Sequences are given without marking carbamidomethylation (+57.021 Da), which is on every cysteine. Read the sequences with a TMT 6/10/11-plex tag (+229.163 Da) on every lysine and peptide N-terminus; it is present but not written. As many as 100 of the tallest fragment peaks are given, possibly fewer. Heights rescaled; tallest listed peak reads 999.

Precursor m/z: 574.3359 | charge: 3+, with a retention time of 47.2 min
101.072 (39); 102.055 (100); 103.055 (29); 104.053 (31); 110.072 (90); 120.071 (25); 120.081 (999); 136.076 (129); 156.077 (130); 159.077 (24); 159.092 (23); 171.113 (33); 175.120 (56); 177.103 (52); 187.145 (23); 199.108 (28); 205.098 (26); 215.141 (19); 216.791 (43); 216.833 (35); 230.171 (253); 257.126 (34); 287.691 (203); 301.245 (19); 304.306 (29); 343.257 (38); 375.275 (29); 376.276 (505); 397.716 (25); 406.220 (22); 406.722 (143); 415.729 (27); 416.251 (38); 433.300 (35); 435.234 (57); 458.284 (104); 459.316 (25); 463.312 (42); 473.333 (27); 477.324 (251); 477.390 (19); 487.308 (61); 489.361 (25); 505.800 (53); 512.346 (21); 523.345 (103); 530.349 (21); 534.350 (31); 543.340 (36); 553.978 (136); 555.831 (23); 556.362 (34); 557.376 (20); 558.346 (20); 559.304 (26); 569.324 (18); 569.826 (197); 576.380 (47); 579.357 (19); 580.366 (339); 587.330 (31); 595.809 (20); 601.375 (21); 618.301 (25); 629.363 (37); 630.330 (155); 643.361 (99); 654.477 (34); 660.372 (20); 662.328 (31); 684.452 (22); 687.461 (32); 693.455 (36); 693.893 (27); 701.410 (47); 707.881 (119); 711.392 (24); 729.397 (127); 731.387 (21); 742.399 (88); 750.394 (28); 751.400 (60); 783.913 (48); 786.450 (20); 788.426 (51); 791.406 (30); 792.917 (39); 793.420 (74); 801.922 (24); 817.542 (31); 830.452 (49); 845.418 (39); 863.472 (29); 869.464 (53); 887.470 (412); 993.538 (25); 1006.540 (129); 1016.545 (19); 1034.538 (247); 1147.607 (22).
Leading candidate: LDN(deam)GVTGFIPTK
Probability correct: 98%
Mods: deamidation on N3
Formula: C73[13C]8H131N15[15N]2O23
Precursor error: +2.7 ppm
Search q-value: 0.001
Measured neutral mass: 1719.986 Da
Annotation:
376.276: y1
477.324: y2
287.691: y3++
687.461: y4
343.257: b1
458.284: b2
630.330: b4
729.397: b5
830.452: b6
887.470: b7
1034.538: b8
459.316: y2-H2O
556.362: y3-H2O
711.392: b5-H2O
869.464: b7-H2O
1006.540: a8
159.077: TG internal
171.113: PT-CO internal
177.103: GF-CO internal
199.108: PT internal
205.098: GF internal
120.081: Imm-F
230.171: cleaved tag

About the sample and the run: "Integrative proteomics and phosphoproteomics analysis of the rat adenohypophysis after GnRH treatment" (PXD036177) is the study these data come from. Sample organism: Rattus norvegicus. Conditions of this sample: material: adenohypophysis; multiplexed conditions: negative control and GnRH (gonadorelin) treated. Digested with trypsin. How were the spectra acquired? On Q Exactive HF, using HCD.